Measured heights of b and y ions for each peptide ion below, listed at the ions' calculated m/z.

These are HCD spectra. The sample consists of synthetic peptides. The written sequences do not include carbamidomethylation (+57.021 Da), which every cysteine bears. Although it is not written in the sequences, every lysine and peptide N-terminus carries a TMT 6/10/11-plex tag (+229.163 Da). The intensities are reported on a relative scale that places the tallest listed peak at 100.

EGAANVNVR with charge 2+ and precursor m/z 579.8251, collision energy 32
  175.119|56 "y1"
  274.187|8 "y2"
  359.213|36 "b1"
  372.212|4 "y7²⁺"
  388.230|6 "y3"
  416.234|9 "b2"
  487.271|23 "b3"
  558.308|36 "b4"
  601.342|9 "y5"
  672.351|100 "b5"
  743.416|18 "y7"
  771.420|41 "b6"
  800.437|68 "y8"
  885.463|66 "b7"
  984.531|31 "b8"

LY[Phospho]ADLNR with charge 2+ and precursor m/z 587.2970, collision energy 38
  175.119|40 "y1"
  289.162|7 "y2"
  343.254|12 "b1"
  402.246|51 "y3"
  517.273|2 "y4"
  586.284|6 "b2"
  588.310|100 "y5"
  657.321|4 "b3"
  772.348|32 "b4"
  831.340|2 "y6"
  885.432|2 "b5"

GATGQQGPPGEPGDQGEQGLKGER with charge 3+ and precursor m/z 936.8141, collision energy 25
  175.119|10 "y1"
  508.806|10 "y7²⁺"
  644.357|5 "b5"
  665.867|100 "y10²⁺"
  772.415|15 "b6"
  800.418|80 "y13²⁺"
  829.437|25 "b7"
  990.503|20 "y17²⁺"
  1019.014|20 "y18²⁺"
  1175.583|5 "y21²⁺"
  1209.606|35 "b11"
  1317.662|10 "b23²⁺"
  1478.707|30 "b14"
  1599.829|10 "y13"

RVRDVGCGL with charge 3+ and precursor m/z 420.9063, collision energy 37
  132.102|97 "y1"
  189.123|36 "y2"
  193.639|5 "b1²⁺"
  321.224|25 "b3²⁺"
  349.154|9 "y3"
  378.738|76 "b4²⁺"
  386.271|9 "b1"
  428.272|17 "b5²⁺"
  456.782|100 "b6²⁺"
  536.798|44 "b7²⁺"
  565.309|44 "b8²⁺"

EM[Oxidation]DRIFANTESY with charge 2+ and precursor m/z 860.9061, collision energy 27
  182.081|17 "y1"
  269.113|26 "y2"
  359.213|20 "b1"
  499.203|2 "y4"
  506.248|3 "b2"
  519.268|5 "b6²⁺"
  554.787|3 "b7²⁺"
  611.808|11 "b8²⁺"
  621.275|31 "b3"
  662.332|15 "b9²⁺"
  726.853|100 "b10²⁺"
  770.369|63 "b11²⁺"
  777.376|7 "b4"
  831.352|4 "y7"
  1037.529|4 "b6"
  1100.537|64 "y9"
  1108.566|5 "b7"
  1215.564|9 "y10"
  1222.609|5 "b8"
  1362.599|6 "y11"
  1452.699|6 "b10"

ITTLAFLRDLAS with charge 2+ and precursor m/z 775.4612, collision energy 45
  106.050|2 "y1"
  177.087|4 "y2"
  343.254|51 "b1"
  444.302|28 "b2"
  545.350|59 "b3"
  561.299|12 "y5"
  573.366|4 "b8²⁺"
  630.879|14 "b9²⁺"
  658.434|62 "b4"
  674.383|6 "y6"
  729.471|100 "b5"
  821.452|10 "y7"
  876.539|32 "b6"
  892.489|7 "y8"
  989.623|4 "b7"
  1005.573|9 "y9"
  1106.620|9 "y10"
  1207.668|12 "y11"

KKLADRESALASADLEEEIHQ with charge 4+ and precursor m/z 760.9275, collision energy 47
  147.076|44 "y1"
  284.135|75 "y2"
  294.218|11 "b1²⁺"
  397.219|5 "y3"
  415.283|8 "b5³⁺"
  539.341|7 "b8³⁺"
  563.021|11 "b9³⁺"
  587.428|19 "b1"
  600.715|11 "b10³⁺"
  622.421|33 "b5²⁺"
  624.394|23 "b11³⁺"
  653.405|19 "b12³⁺"
  677.084|6 "b13³⁺"
  700.471|11 "b6²⁺"
  715.426|100 "b14³⁺"
  764.993|6 "b7²⁺"
  808.509|10 "b8²⁺"
  844.027|7 "b9²⁺"
  900.569|14 "b10²⁺"
  936.088|12 "b11²⁺"
  979.604|10 "b12²⁺"
  1072.636|45 "b14²⁺"
  1243.834|9 "b5"

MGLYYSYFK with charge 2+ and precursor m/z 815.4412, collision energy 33
  361.211|24 "b1"
  376.276|100 "y1"
  418.232|24 "b2"
  523.344|28 "y2"
  531.316|33 "b3"
  686.407|44 "y3"
  694.380|31 "b4"
  773.440|36 "y4"
  857.443|21 "b5"
  936.503|33 "y5"
  944.475|21 "b6"
  1099.566|18 "y6"
  1269.672|22 "y8"

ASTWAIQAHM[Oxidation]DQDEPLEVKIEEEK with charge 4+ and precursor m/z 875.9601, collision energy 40
  301.207|7 "b1"
  376.276|22 "y1"
  388.239|5 "b2"
  489.287|12 "b3"
  505.318|7 "y2"
  598.325|6 "b9²⁺"
  617.376|8 "y6²⁺"
  634.361|8 "y3"
  666.911|8 "y7²⁺"
  671.842|3 "b10²⁺"
  675.366|22 "b4"
  746.403|61 "b5"
  763.404|13 "y4"
  836.500|24 "y10²⁺"
  859.488|28 "b6"
  876.488|100 "y5"
  901.022|11 "y11²⁺"
  958.535|5 "y12²⁺"
  987.546|27 "b7"
  1022.564|5 "y13²⁺"
  1058.583|21 "b8"
  1080.078|8 "y14²⁺"
  1233.745|6 "y6"
  1671.993|3 "y10"